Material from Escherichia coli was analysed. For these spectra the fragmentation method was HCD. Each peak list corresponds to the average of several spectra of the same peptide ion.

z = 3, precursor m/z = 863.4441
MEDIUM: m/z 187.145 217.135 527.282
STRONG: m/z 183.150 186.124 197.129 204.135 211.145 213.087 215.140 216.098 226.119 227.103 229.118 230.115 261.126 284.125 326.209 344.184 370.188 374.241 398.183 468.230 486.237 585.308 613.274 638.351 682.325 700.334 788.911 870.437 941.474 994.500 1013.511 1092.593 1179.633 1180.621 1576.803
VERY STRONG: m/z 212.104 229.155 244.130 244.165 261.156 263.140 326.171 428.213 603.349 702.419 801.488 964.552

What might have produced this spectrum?
PGMTVVDLGAAPGGWSQYVVTQIGGK [confident]

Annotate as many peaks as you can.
[(186.124, "y2-H2O"), (204.135, "y2"), (212.104, "PGG internal"), (216.098, "SQ internal"), (226.119, "APG internal"), (229.118, "DL internal"), (230.115, "TQ internal"), (244.130, "y3-NH3"), (261.156, "y3"), (263.140, "YV internal"), (374.241, "y4"), (398.183, "PGGW internal"), (468.230, "b5-H2O"), (486.237, "b5"), (585.308, "b6"), (603.349, "y6"), (613.274, "PGGWSQ internal"), (682.325, "b7-H2O"), (700.334, "b7"), (702.419, "y7"), (788.911, "y15++"), (801.488, "y8"), (870.437, "b9"), (941.474, "b10"), (964.552, "y9"), (994.500, "b11-H2O"), (1092.593, "y10"), (1179.633, "y11"), (1180.621, "y11 M+1"), (1576.803, "y15")]

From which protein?
Ribosomal RNA large subunit methyltransferase E (rlmE, P0C0R7), residues 51 to 76.

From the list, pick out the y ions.
y2, y3, y4, y6, y7, y8, y9, y10, y11 and y15.

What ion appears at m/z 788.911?
It is y15++ at m/z 788.911: the last 15 residues (PGGWSQYVVTQIGGK), charge 2+.